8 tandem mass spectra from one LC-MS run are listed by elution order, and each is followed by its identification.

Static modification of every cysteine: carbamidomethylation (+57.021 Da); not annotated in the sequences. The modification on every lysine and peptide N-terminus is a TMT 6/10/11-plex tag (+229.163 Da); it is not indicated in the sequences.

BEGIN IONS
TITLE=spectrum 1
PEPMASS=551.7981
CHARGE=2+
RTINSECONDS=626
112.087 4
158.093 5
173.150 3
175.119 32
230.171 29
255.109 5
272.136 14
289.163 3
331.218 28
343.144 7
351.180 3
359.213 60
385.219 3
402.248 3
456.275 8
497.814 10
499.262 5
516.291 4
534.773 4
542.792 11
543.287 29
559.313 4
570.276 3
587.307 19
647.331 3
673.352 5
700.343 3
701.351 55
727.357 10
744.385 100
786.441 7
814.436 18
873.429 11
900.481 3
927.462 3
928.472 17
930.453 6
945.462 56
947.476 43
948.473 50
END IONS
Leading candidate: EPMNINR (prob. 98%)
Fragment ions: imm R-NH3 112.087; y1-NH3 158.093; y1 175.119; whole tag 230.171; y2-NH3 272.136; y2 289.163; a1 331.218; int(PMN) 343.144; b1 359.213; y3-NH3 385.219; y3 402.248; y4-NH3 499.262; y4 516.291; precursor-H2O^2 542.792; precursor-NH3^2 543.287; a3 559.313; int(PMNIN) 570.276; b3 587.307; y5 647.331; a4 673.352; b4 701.351; y6-NH3 727.357; y6 744.385; a5 786.441; b5 814.436; a6 900.481; b6 928.472

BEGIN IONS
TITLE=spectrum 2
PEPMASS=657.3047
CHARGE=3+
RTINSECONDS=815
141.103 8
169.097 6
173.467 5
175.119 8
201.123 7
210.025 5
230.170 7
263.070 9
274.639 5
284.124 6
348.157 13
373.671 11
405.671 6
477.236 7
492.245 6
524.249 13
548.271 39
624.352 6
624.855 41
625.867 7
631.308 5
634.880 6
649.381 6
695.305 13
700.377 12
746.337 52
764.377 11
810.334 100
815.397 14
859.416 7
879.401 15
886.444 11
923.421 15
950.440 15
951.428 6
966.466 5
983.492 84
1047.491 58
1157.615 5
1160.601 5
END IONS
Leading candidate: CSAM[Oxidation]DIPADTNM[Oxidation]NLR (prob. 99%)
Fragment ions: int(PA-CO) 141.103; int(PA) 169.097; y1 175.119; whole tag 230.170; int(M[Oxidation]D) 263.070; int(PAD) 284.124; b2 477.236; y9^2 524.249; b3 548.271; b4-CH4SO 631.308; b4 695.305; y6-CH4SO 700.377; b5-CH4SO 746.337; y6 764.377; b5 810.334; y7-CH4SO 815.397; b6-CH4SO 859.416; y7 879.401; y8-CH4SO 886.444; b6 923.421; y8 950.440; y9-CH4SO 983.492; y9 1047.491

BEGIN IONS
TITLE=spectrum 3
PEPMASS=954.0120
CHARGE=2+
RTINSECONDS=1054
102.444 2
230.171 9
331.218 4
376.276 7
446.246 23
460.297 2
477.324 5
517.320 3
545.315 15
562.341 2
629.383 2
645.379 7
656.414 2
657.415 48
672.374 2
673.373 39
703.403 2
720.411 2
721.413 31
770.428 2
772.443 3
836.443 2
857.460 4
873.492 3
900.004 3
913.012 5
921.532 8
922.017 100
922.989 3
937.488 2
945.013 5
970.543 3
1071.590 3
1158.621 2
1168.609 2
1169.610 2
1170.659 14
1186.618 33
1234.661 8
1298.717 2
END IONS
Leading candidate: TDVQPSLTDPM[Oxidation]TK (prob. 99%)
Fragment ions: whole tag 230.171; b1 331.218; y1 376.276; b2 446.246; y2-NH3 460.297; y2 477.324; a3 517.320; b3 545.315; a4 645.379; y4-CH4SO 657.415; b4 673.373; y4-H2O 703.403; y4 721.413; b5 770.428; y5-CH4SO 772.443; y5 836.443; b6 857.460; y6-CH4SO 873.492; precursor-CH4SO^2 922.017; y6 937.488; precursor-H2O^2 945.013; b7 970.543; b8 1071.590; a9 1158.621; b9-H2O 1168.609; b9-H2O 13C 1169.610; y9-CH4SO 1170.659; b9 1186.618; y9 1234.661; y10-CH4SO 1298.717

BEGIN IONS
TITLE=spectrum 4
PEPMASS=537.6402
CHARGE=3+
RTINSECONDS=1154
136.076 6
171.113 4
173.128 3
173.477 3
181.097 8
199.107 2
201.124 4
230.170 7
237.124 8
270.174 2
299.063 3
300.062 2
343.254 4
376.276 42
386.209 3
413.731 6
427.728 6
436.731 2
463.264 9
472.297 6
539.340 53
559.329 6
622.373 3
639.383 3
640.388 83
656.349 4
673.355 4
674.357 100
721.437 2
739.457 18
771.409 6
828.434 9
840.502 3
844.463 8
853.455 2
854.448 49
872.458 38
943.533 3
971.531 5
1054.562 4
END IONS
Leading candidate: LESDPTVTYK (prob. 99%)
Fragment ions: imm Y 136.076; int(PT-CO) 171.113; int(TV-CO) 173.128; int(PT-H2O) 181.097; int(PT) 199.107; int(TV) 201.124; whole tag 230.170; y2^2 270.174; b1 343.254; y1 376.276; b2 472.297; y2 539.340; b3 559.329; y3-H2O 622.373; y3 640.388; b4-H2O 656.349; b4 674.357; y4 739.457; b5 771.409; y5 840.502; a6 844.463; b6-H2O 854.448; b6 872.458; a7 943.533; b7 971.531; b8-H2O 1054.562

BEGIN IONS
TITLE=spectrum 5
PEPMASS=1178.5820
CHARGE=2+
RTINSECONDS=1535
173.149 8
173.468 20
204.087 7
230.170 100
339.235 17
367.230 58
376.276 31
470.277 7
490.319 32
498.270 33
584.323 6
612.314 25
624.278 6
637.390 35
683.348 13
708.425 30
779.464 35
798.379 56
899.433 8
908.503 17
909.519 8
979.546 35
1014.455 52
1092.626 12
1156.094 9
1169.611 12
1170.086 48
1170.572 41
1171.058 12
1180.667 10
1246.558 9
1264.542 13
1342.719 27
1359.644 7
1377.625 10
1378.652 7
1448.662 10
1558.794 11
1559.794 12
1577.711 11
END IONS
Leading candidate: HMNADTDYSIAEAAFNK (prob. 99%)
Fragment ions: whole tag 230.170; a1 339.235; b1 367.230; y1 376.276; a2 470.277; y2 490.319; b2 498.270; a3 584.323; b3 612.314; y3 637.390; b4 683.348; y4 708.425; y5 779.464; b5 798.379; b6 899.433; y6 908.503; y7 979.546; b7 1014.455; y8 1092.626; precursor-NH3^2 1170.086; b9 1264.542; y10 1342.719; b10 1377.625; b11 1448.662; y12 1558.794; y12 13C 1559.794; b12 1577.711

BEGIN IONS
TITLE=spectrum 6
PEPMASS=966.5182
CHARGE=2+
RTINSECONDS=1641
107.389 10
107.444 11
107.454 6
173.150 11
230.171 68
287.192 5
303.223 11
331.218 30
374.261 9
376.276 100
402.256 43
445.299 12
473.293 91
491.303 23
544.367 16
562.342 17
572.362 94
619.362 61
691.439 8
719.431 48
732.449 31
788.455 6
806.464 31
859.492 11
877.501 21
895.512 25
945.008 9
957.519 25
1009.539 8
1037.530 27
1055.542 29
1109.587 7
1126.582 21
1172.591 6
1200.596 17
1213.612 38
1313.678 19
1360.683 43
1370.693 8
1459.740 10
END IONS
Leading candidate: TAAVFSACYLGADK (prob. 99%)
Fragment ions: whole tag 230.171; a1 303.223; b1 331.218; a2 374.261; y1 376.276; b2 402.256; a3 445.299; b3 473.293; y2 491.303; a4 544.367; y3 562.342; b4 572.362; y4 619.362; a5 691.439; b5 719.431; y5 732.449; b6-H2O 788.455; b6 806.464; b7-H2O 859.492; b7 877.501; y6 895.512; precursor-H2O^2 957.519; a8 1009.539; b8 1037.530; y7 1055.542; y8 1126.582; b9 1200.596; y9 1213.612; b10 1313.678; y10 1360.683; b11 1370.693; y11 1459.740

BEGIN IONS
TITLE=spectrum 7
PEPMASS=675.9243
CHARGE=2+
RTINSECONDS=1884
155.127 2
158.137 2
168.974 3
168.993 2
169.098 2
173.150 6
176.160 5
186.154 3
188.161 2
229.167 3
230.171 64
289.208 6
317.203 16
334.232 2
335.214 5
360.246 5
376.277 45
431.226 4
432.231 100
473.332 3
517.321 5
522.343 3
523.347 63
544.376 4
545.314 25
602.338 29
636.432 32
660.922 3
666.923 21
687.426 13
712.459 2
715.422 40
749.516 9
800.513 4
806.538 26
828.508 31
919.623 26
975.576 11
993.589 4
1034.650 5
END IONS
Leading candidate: SDLGLIFK (prob. 99%)
Fragment ions: whole tag 230.171; a1 289.208; b1 317.203; y1 376.277; b2 432.231; a3 517.321; y2 523.347; b3 545.314; b4 602.338; y3 636.432; precursor-H2O^2 666.923; a5 687.426; b5 715.422; y4 749.516; a6 800.513; y5 806.538; b6 828.508; y6 919.623; b7 975.576; y7 1034.650

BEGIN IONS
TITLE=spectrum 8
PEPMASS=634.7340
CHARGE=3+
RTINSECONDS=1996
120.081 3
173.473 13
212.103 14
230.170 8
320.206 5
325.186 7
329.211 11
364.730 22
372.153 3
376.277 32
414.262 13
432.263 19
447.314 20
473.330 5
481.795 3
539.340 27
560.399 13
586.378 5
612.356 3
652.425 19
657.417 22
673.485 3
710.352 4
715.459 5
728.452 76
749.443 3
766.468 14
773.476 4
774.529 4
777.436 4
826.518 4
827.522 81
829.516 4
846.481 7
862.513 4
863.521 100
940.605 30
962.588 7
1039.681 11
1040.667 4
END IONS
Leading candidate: ALATAAVIVPNLYK (prob. 99%)
Fragment ions: int(PN) 212.103; whole tag 230.170; int(PNL) 325.186; y1 376.277; y5^2 432.263; y6^2 481.795; y2 539.340; b4 586.378; y3 652.425; b5 657.417; b6 728.452; y4-NH3 749.443; y4 766.468; b7 827.522; y5 863.521; b8 940.605; y6 962.588; b9 1039.681

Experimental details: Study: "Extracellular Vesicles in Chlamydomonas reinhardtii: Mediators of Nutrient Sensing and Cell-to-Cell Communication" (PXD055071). Sample organism: Chlamydomonas reinhardtii. Sample details: material: extracellular vesicles from culture medium. Protease for the digest: trypsin. The instrument in this experiment was Orbitrap Fusion; ions were fragmented by HCD.